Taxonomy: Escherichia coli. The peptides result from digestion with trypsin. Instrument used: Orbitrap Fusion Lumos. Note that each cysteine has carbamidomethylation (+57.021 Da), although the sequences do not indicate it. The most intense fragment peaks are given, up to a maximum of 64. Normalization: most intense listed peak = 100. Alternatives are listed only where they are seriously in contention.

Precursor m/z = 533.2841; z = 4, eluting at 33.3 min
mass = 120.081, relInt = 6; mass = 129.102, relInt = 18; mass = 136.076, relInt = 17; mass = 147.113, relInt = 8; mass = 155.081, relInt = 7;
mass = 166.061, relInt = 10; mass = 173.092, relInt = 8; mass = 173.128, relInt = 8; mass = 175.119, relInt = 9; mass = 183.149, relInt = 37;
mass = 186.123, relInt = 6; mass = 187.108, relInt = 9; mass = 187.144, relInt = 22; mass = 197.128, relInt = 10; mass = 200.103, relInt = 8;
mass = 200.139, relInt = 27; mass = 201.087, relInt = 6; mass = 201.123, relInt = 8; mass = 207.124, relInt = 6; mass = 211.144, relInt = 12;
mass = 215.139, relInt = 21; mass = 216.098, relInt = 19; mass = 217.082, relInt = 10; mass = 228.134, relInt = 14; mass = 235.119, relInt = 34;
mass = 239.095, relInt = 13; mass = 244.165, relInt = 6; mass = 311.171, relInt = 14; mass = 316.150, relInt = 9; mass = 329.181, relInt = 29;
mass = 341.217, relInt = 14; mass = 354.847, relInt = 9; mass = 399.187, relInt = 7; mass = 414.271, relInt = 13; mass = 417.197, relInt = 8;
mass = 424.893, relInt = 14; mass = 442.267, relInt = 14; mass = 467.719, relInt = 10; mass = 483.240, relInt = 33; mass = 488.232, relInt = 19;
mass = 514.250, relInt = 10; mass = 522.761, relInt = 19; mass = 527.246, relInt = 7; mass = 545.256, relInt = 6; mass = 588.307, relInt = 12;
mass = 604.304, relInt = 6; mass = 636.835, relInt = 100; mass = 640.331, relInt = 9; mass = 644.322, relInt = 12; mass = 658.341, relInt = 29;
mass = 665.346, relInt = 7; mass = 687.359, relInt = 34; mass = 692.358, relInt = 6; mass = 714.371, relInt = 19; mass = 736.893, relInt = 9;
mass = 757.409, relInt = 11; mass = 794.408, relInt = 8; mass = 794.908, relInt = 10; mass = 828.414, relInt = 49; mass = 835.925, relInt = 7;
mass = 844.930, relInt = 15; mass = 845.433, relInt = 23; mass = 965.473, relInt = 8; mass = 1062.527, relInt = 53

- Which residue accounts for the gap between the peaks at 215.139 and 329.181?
  Taking the difference yields 114.042, in agreement with asparagine (N), residue mass 114.043.

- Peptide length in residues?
  It contains 19 residues.

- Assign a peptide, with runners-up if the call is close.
  ITNITDVTPIPHNGCRPPK
Confidence in the match: confident, 99%

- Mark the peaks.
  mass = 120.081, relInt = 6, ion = ?; mass = 129.102, relInt = 18, ion = y1-H2O; mass = 136.076, relInt = 17, ion = ?; mass = 147.113, relInt = 8, ion = y1; mass = 155.081, relInt = 7, ion = ?;
mass = 166.061, relInt = 10, ion = ?; mass = 173.092, relInt = 8, ion = ?; mass = 173.128, relInt = 8, ion = VT-CO internal; mass = 175.119, relInt = 9, ion = ?; mass = 183.149, relInt = 37, ion = PI-CO internal;
mass = 186.123, relInt = 6, ion = ?; mass = 187.108, relInt = 9, ion = ?; mass = 187.144, relInt = 22, ion = a2; mass = 197.128, relInt = 10, ion = b2-H2O; mass = 200.103, relInt = 8, ion = ?;
mass = 200.139, relInt = 27, ion = NI-CO internal; mass = 201.087, relInt = 6, ion = ?; mass = 201.123, relInt = 8, ion = VT internal; mass = 207.124, relInt = 6, ion = PH-CO internal; mass = 211.144, relInt = 12, ion = PI internal;
mass = 215.139, relInt = 21, ion = b2; mass = 216.098, relInt = 19, ion = TN internal; mass = 217.082, relInt = 10, ion = TD internal; mass = 228.134, relInt = 14, ion = NI internal; mass = 235.119, relInt = 34, ion = PH internal;
mass = 239.095, relInt = 13, ion = ?; mass = 244.165, relInt = 6, ion = y2; mass = 311.171, relInt = 14, ion = b3-H2O; mass = 316.150, relInt = 9, ion = TDV internal; mass = 329.181, relInt = 29, ion = b3;
mass = 341.217, relInt = 14, ion = y3; mass = 354.847, relInt = 9, ion = y9^3; mass = 399.187, relInt = 7, ion = ?; mass = 414.271, relInt = 13, ion = a4; mass = 417.197, relInt = 8, ion = TDVT internal;
mass = 424.893, relInt = 14, ion = y11^3; mass = 442.267, relInt = 14, ion = b4; mass = 467.719, relInt = 10, ion = ?; mass = 483.240, relInt = 33, ion = y8^2; mass = 488.232, relInt = 19, ion = ?;
mass = 514.250, relInt = 10, ion = ?; mass = 522.761, relInt = 19, ion = ?; mass = 527.246, relInt = 7, ion = ?; mass = 545.256, relInt = 6, ion = ?; mass = 588.307, relInt = 12, ion = y10^2;
mass = 604.304, relInt = 6, ion = ?; mass = 636.835, relInt = 100, ion = y11^2; mass = 640.331, relInt = 9, ion = b6-H2O; mass = 644.322, relInt = 12, ion = ?; mass = 658.341, relInt = 29, ion = b6;
mass = 665.346, relInt = 7, ion = ?; mass = 687.359, relInt = 34, ion = y12^2; mass = 692.358, relInt = 6, ion = ?; mass = 714.371, relInt = 19, ion = y6; mass = 736.893, relInt = 9, ion = y13^2;
mass = 757.409, relInt = 11, ion = b7; mass = 794.408, relInt = 8, ion = y14^2; mass = 794.908, relInt = 10, ion = y14^2 M+1; mass = 828.414, relInt = 49, ion = y7; mass = 835.925, relInt = 7, ion = y15-H2O^2;
mass = 844.930, relInt = 15, ion = y15^2; mass = 845.433, relInt = 23, ion = y15^2 M+1; mass = 965.473, relInt = 8, ion = y8; mass = 1062.527, relInt = 53, ion = y9

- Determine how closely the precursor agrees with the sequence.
  The theoretical value, m/z 533.2836, yields a relative error of +1.0 ppm.

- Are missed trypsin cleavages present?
  No, none.

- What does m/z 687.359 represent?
  m/z 687.359 is y12^2: the last 12 residues (TPIPHNGCRPPK), charge 2+.

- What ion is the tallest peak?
  m/z 636.835 represents y11^2, namely the last 11 residues (PIPHNGCRPPK), charge 2+.